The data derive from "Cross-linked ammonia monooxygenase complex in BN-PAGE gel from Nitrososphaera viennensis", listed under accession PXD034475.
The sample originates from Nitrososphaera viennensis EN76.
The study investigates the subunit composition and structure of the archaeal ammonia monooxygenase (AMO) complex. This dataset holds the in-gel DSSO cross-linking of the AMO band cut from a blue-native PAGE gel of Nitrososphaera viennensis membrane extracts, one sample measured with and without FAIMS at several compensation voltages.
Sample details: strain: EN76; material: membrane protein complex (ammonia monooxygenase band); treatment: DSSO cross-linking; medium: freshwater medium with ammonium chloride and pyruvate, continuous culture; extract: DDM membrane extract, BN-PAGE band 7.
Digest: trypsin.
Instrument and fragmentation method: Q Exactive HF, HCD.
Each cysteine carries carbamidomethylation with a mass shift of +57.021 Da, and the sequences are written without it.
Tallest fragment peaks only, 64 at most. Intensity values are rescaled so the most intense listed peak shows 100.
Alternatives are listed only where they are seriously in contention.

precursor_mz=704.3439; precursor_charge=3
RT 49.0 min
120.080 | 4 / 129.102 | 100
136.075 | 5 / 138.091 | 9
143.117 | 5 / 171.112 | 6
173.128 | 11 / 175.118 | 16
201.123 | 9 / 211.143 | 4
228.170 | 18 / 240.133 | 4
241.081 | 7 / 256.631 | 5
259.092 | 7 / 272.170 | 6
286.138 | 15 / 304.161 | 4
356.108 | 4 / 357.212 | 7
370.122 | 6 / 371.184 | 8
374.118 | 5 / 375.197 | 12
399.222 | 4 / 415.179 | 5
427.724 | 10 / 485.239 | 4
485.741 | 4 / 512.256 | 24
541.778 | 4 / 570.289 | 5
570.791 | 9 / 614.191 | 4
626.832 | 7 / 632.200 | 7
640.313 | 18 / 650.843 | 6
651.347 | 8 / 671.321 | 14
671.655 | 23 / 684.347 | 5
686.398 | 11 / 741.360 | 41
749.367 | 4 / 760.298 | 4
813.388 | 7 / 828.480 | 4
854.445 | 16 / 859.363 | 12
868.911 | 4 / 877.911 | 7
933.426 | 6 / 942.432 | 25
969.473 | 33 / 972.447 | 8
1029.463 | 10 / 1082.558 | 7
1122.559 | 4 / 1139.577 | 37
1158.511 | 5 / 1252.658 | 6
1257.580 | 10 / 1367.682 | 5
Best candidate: VKEEEEDIGLDITQHAER [0.98]
PTMs: none | Elemental formula: C88H143N25O35 | Theoretical neutral mass: 2110.0178 Da | Matched intensity: 69% | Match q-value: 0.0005 | From protein: Ammonium transporter (amt3, A0A060HN92) | Location: 387-404 | Species: Nitrososphaera viennensis | Precursor neutral mass: 2110.010 Da
Ions assigned: 143.117 = int(IG-CO), 171.112 = int(IG), 175.118 = y1, 211.143 = b2-NH3, 228.170 = b2, 241.081 = int(EE-H2O), 256.631 = y4^2, 259.092 = int(EE), 286.138 = int(DIG), 304.161 = y2, 356.108 = int(EED-H2O), 357.212 = b3, 371.184 = y6^2, 374.118 = int(EED), 375.197 = y3, 399.222 = int(DIGL), 415.179 = int(EDIG), 427.724 = y7^2, 485.239 = y8^2, 485.741 = y8^2+i, 512.256 = y4, 541.778 = y9^2, 570.289 = y10^2, 626.832 = y11^2, 640.313 = y5, 671.321 = y17^3, 671.655 = y17^3+i, 684.347 = y12^2, 741.360 = y6, 813.388 = y14^2, 854.445 = y7, 859.363 = b7, 868.911 = b15^2, 877.911 = y15^2, 933.426 = y16-H2O^2, 942.432 = y16^2, 969.473 = y8, 972.447 = b8, 1029.463 = b9, 1082.558 = y9, 1122.559 = y10-NH3, 1139.577 = y10, 1252.658 = y11, 1257.580 = b11, 1367.682 = y12